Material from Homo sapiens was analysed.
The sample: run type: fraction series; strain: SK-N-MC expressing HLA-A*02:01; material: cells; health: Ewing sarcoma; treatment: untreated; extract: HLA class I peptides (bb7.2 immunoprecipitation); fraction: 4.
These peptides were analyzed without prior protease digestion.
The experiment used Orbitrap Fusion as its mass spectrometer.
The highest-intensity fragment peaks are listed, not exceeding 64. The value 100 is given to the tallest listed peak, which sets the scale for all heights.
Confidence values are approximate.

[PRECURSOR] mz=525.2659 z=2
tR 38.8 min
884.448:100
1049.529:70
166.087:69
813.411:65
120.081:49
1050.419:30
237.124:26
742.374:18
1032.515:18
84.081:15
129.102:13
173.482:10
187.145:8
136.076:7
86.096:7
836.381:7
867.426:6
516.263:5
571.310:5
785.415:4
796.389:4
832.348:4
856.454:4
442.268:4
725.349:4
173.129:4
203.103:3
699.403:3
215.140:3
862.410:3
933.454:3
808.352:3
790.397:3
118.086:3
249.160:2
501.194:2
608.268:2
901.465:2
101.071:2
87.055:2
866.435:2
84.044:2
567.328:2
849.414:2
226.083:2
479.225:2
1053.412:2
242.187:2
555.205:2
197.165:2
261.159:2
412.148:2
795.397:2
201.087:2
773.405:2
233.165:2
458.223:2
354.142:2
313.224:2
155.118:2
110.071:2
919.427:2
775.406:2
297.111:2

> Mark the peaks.
y1 = 166.087 | y2 = 237.124 | y5 = 479.225 | y6 = 608.268 | y8 = 808.352 | b2 = 242.187 | b3 = 313.224 | b4 = 442.268 | b5 = 571.310 | b7 = 742.374 | b8 = 813.411 | b9 = 884.448 | b7-NH3 = 725.349 | b8-H2O = 795.397 | b8-NH3 = 796.389 | b9-H2O = 866.435 | b9-NH3 = 867.426 | a8 = 785.415 | a9 = 856.454 | prec-H2O²⁺ = 516.263 | prec = 1049.529 | AE internal = 201.087 | imm(E-H2O) = 84.044 | imm(K-NH3) = 84.081 | imm(L/I) = 86.096 | imm(N) = 87.055 | imm(F) = 120.081

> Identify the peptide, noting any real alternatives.
KIAEENGAAF - 0.99